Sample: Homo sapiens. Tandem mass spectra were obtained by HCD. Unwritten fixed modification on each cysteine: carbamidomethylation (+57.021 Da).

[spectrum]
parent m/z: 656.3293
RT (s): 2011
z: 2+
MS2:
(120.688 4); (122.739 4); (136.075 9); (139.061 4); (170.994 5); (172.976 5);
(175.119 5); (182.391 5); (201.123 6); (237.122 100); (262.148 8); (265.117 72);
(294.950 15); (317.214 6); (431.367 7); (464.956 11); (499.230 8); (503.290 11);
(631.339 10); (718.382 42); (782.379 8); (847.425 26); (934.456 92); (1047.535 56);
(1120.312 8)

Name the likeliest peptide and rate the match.
TYLSESQIQSR (firm)

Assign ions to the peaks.
- immonium Y, 136.075
- y1+, 175.119
- LS internal, 201.123
- a2+, 237.122
- y2+, 262.148
- b2+, 265.117
- y4+, 503.290
- y6+, 718.382
- y7+, 847.425
- y8+, 934.456
- y9+, 1047.535

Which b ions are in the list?
b2.